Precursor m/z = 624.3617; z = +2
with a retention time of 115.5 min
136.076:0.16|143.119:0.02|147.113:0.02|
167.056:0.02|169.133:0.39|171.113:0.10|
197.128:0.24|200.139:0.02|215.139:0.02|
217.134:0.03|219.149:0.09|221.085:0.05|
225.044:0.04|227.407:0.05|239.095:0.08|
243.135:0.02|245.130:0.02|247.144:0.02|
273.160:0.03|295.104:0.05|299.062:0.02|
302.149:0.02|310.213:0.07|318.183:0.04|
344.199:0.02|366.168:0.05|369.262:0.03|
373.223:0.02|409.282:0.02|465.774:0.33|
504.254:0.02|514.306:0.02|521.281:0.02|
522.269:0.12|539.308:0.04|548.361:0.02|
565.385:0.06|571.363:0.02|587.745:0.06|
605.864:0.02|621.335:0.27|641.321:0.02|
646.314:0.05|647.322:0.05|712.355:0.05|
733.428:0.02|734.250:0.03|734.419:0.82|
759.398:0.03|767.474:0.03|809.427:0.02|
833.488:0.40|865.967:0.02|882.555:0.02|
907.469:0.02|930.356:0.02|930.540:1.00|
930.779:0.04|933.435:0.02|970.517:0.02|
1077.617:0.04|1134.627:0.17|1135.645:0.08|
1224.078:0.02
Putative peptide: IGFPVLVRPSY
P(correct): 0.99
Mass error: +1.2 ppm | Matched intensity: 79% | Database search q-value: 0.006 | Protein: Carbamoyl phosphate synthase large chain (carB, Q04K48) | Protein positions: 700-710 | Measured neutral mass: 1246.709 Da | Cleavage: one end was not made by the enzyme | Residues the ladder does not order: P9-Y11
Peaks accounted for: immonium Y = 136.076, a(2) = 143.119, int PV-CO = 169.133, b(2) = 171.113, int PV = 197.128, int FP-CO = 217.134, int FP = 245.130, int GFP = 302.149, int PVL = 310.213, b(3) = 318.183, int FPV = 344.199, y(3) = 366.168, int LVR = 369.262, int PVLV = 409.282, y(8) 2+ = 465.774, y(4)-H2O = 504.254, b(5) = 514.306, y(4) = 522.269, y(9) 2+ = 539.308, int PVLVR = 565.385, y(5) = 621.335, y(6) = 734.419, y(7) = 833.488, b(8) = 882.555, y(8) = 930.540, y(9) = 1077.617, y(10) = 1134.627

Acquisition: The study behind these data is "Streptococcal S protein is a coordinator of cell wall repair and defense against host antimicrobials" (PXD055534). Sample from Streptococcus pneumoniae D39. Recorded for this sample: strain: D39; material: cell lysate; medium: C+Y medium; time: exponential phase (OD600 0.2); extract: GFP-Trap pull-down. Digest: trypsin. Tandem mass spectra were obtained on Orbitrap Exploris 480.